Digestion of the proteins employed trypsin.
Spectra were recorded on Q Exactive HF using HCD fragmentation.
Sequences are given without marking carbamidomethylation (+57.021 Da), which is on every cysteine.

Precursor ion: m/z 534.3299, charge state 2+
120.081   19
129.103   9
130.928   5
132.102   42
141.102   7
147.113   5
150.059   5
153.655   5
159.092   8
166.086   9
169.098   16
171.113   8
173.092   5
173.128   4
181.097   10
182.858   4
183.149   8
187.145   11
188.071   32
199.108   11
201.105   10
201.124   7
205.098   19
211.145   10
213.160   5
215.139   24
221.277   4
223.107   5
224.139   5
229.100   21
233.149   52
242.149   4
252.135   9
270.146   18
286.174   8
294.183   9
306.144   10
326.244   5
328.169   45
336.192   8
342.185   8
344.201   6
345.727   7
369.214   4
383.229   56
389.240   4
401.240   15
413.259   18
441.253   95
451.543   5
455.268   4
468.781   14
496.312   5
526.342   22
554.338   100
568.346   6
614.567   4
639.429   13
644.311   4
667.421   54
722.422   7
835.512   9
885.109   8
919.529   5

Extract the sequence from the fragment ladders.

Neutral mass 1066.645 Da (precursor m/z 534.3299, 2+).

y series | from C-terminus | start H2O + H+ (19.018):
y1 132.102: +113.084 = L/I
y2 233.149: +101.047 = T
y4 401.240: +168.091 = tentatively A + P, order unknown
Whole peptide (MH+) minus the last y ion: 666.41 = a gap of unknown composition

b series, read from the N-terminus, beginning at a proton (1.007):
b2 211.145: +210.138 = tentatively L/I + P, order unknown
b3 342.185: +131.040 = M
b4 441.253: +99.068 = V
b5 554.338: +113.085 = L/I
b6 667.421: +113.083 = L/I
b8 835.512: +168.091 = tentatively A + P, order unknown
Beyond the last b ion, up to the whole peptide (MH+, less water): 214.13 = tentatively L/I + T, order unknown

Putting the steps together: [gap 210.138]MVLL[gap 168.091]TL. This is not a full sequence. Any L could be I.

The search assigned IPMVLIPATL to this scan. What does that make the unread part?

Gap 210.138 -> IP (210.137)
Gap 168.091 -> PA (168.090)
Its calculated mass is 1066.646 Da, and the precursor gives 1066.645.

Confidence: 99%
What each peak is: 132.102 y_1; 141.102 PA-CO internal; 169.098 PA internal; 173.092 AT internal; 183.149 a_2; 201.105 PM-CO internal; 211.145 b_2; 213.160 VL internal; 215.139 y_2-H2O; 229.100 PM internal; 233.149 y_2; 252.135 PAT-H2O internal; 270.146 PAT internal; 286.174 y_3-H2O; 326.244 VLI internal; 328.169 PMV internal; 342.185 b_3; 344.201 MVL internal; 383.229 y_4-H2O; 401.240 y_4; 413.259 a_4; 441.253 b_4; 496.312 y_5-H2O; 526.342 a_5; 554.338 b_5; 639.429 a_6; 667.421 b_6; 835.512 b_8